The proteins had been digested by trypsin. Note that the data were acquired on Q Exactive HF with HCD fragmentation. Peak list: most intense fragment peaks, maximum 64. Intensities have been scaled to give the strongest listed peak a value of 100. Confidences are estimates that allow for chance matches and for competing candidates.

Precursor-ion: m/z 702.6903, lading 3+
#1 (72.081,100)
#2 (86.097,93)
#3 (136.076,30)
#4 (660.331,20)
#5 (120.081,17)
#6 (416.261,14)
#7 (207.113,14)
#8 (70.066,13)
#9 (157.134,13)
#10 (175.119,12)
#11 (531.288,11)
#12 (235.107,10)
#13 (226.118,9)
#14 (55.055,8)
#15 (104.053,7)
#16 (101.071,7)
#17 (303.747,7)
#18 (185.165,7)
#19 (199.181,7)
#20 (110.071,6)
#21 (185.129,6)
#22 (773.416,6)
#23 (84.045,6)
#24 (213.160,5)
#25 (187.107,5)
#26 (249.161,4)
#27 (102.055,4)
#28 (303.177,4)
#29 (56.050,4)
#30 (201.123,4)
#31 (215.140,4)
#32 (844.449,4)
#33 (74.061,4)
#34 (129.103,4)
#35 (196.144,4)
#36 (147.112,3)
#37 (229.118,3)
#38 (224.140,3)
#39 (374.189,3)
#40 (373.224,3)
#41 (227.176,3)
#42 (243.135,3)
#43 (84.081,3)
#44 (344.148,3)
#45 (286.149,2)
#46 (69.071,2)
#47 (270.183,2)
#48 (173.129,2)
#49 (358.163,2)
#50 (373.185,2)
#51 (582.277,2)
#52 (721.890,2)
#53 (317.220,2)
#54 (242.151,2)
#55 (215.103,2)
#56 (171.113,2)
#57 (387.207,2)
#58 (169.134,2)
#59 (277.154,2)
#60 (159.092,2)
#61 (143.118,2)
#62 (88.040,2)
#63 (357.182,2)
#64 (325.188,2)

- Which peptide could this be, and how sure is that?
  YALTHSFLDDVAIEDLQR
Confidence: very strong
Alternatives: none found

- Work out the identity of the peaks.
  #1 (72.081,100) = imm. V
#2 (86.097,93) = imm. L/I
#3 (136.076,30) = imm. Y
#4 (660.331,20) = y5
#5 (120.081,17) = imm. F
#6 (416.261,14) = y3
#7 (207.113,14) = a2
#8 (70.066,13) = ?
#9 (157.134,13) = internal AL-28
#10 (175.119,12) = y1
#11 (531.288,11) = y4
#12 (235.107,10) = b2
#13 (226.118,9) = ?
#14 (55.055,8) = ?
#15 (104.053,7) = ?
#16 (101.071,7) = imm. Q
#17 (303.747,7) = ?
#18 (185.165,7) = ?
#19 (199.181,7) = ?
#20 (110.071,6) = imm. H
#21 (185.129,6) = internal AL
#22 (773.416,6) = y6
#23 (84.045,6) = imm. E-18
#24 (213.160,5) = ?
#25 (187.107,5) = internal DV-28
#26 (249.161,4) = ?
#27 (102.055,4) = imm. E
#28 (303.177,4) = y2
#29 (56.050,4) = ?
#30 (201.123,4) = internal LD-28
#31 (215.140,4) = internal LT
#32 (844.449,4) = y7
#33 (74.061,4) = imm. T
#34 (129.103,4) = ?
#35 (196.144,4) = ?
#36 (147.112,3) = ?
#37 (229.118,3) = internal LD
#38 (224.140,3) = ?
#39 (374.189,3) = ?
#40 (373.224,3) = ?
#41 (227.176,3) = ?
#42 (243.135,3) = internal IE
#43 (84.081,3) = ?
#44 (344.148,3) = ?
#45 (286.149,2) = y2-17
#46 (69.071,2) = ?
#47 (270.183,2) = ?
#48 (173.129,2) = ?
#49 (358.163,2) = internal IED
#50 (373.185,2) = ?
#51 (582.277,2) = b10(2+)
#52 (721.890,2) = ?
#53 (317.220,2) = ?
#54 (242.151,2) = internal LQ
#55 (215.103,2) = internal DV
#56 (171.113,2) = internal VA
#57 (387.207,2) = y6(2+)
#58 (169.134,2) = ?
#59 (277.154,2) = ?
#60 (159.092,2) = ?
#61 (143.118,2) = internal VA-28
#62 (88.040,2) = imm. D
#63 (357.182,2) = ?
#64 (325.188,2) = ?

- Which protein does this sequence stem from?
  ATP synthase subunit alpha (atpA, A0A3F3HG85), residues 438 to 455.

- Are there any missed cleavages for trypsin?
  No missed cleavages.